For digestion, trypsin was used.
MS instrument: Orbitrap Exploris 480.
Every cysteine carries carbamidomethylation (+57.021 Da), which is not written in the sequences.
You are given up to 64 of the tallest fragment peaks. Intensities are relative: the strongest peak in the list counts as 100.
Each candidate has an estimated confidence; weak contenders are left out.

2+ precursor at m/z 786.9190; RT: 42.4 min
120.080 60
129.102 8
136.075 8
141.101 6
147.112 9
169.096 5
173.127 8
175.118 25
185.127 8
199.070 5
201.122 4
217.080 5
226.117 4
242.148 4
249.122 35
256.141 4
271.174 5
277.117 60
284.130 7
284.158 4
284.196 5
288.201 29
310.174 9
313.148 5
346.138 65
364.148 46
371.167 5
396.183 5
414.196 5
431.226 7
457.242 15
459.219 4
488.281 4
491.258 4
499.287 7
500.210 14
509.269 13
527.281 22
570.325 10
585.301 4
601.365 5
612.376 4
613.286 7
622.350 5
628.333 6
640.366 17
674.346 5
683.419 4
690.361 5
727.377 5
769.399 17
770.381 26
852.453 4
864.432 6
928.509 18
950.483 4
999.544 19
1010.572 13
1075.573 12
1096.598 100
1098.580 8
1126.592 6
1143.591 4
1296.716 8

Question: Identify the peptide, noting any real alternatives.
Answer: FESLPAGSTLIFYK
Match confidence: high, 99%
Could also be: none in contention

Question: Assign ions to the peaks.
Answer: 1096.598 [y10]; 346.138 [b3-18]; 277.117 [b2]; 120.080 [imm. F]; 364.148 [b3]; 249.122 [a2]; 527.281 [int PAGSTL]; 999.544 [y9]; 928.509 [y8]; 457.242 [y3]; 570.325 [y4]; 147.112 [y1]; 310.174 [y2]; 1296.716 [y12]; 173.127 [int SL-28]; 129.102 [y1-18]; 136.075 [imm. Y]; 1098.580 [b11-18]; 141.101 [int PA-28]; 217.080 [int ES]; 169.096 [int PA]; 313.148 [int PAGS]; 199.070 [int ES-18]; 414.196 [int PAGST]; 459.219 [b4-18]; 226.117 [int PAG]; 201.122 [int SL]

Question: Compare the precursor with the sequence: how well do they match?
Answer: Calculated m/z: 786.9190; error: -0.1 ppm.